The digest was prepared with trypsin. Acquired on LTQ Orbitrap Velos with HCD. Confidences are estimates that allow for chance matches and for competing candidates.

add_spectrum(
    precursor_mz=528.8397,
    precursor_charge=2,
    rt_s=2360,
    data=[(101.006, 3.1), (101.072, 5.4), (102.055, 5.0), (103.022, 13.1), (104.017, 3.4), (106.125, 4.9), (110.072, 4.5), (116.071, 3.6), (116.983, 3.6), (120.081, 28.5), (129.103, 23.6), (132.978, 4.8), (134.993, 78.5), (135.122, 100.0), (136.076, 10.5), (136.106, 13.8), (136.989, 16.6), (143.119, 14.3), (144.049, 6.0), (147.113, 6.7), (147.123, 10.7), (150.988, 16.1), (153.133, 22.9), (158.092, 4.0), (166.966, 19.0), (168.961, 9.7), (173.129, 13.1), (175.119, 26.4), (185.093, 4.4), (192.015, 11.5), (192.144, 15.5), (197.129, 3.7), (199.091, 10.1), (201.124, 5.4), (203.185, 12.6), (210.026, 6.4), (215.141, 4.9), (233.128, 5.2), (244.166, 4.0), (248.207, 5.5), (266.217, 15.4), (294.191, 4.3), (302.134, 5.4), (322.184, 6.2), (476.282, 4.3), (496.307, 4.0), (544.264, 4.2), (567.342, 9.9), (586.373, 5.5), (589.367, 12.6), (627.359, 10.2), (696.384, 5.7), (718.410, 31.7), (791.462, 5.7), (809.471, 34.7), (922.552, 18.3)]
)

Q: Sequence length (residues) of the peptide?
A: Residues: 9.

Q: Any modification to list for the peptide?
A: Yes. Modification list: a heavy SILAC label on K1 and a heavy SILAC label on K9.

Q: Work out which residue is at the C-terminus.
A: The residue is lysine (K).

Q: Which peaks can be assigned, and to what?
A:
102.06 imm(E)
135.12 y1-H2O
136.11 y1-NH3
153.13 y1
248.21 b2
266.22 y2
496.31 y4
567.34 y5
696.38 y6
791.46 b7
809.47 y7
922.55 y8

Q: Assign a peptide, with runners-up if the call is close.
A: K(+6)LLEATELK(+6) [0.99]

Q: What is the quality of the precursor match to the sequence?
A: Calculated m/z 528.8387 implies an error of +1.8 ppm.